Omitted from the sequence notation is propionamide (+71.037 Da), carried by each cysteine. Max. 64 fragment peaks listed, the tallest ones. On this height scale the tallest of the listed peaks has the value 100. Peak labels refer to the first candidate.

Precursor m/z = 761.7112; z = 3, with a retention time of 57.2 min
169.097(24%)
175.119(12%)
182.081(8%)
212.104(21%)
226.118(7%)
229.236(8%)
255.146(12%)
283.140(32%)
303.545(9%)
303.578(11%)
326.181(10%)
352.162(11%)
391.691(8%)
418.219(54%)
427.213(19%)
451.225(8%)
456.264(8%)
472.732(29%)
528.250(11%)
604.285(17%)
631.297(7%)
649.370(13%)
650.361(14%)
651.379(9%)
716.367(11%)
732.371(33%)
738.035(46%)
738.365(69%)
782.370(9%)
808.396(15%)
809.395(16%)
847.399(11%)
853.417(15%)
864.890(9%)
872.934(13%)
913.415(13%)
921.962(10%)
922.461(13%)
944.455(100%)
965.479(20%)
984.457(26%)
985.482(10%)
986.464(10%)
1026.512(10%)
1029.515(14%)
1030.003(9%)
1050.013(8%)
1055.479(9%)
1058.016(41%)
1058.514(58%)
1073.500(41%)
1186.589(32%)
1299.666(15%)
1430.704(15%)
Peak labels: 175.119 is y(1) +R; 418.219 is y(3) +GW; 604.285 is y(5) +AD; 732.371 is y(6) +K; 847.399 is y(7) +D; 944.455 is y(8) +P; 472.732 is y(8)²⁺; 1073.500 is y(9) +E; 1186.589 is y(10) +L; 1299.666 is y(11) +L; 1430.704 is y(12) +M; 808.396 is y(14)²⁺ +NA; 921.962 is y(16)²⁺ +VQ; 965.479 is y(17)²⁺ +S; 1029.515 is y(19)²⁺ +GA; 1058.016 is y(20)²⁺ +G; 738.035 is y(21)³⁺ +P; 169.097 is b(2) +AP; 226.118 is b(3) +G; 283.140 is b(4) +G; 782.370 is b(9); 853.417 is b(10) +A; 984.457 is b(11) +M; 1055.479 is y(9)-H2O; 528.250 is y(9)-H2O²⁺; 255.146 is a(4); 212.104 is int PGG; 738.365 is y(21)³⁺+i; 922.461 is y(16)²⁺+i; 1058.514 is y(20)²⁺+i
What it could be:
* APGGASVQNAMLLEPDKADGWR (0.99)
Formula: C98H155N29O32S | Error: +0.2 ppm | Matched intensity: 76% | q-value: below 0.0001 | Order taken from the database: V7-Q8, A18-D19, G20-W21

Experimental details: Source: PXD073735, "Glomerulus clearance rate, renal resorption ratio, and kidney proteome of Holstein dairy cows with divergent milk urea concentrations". Sample origin: Bos taurus. Recorded for this sample: strain: German Holstein; material: kidney cortex and medulla; medium: total mixed ration, 15% crude protein. The peptides come from proteins digested with trypsin. Spectrometer: Q Exactive HF.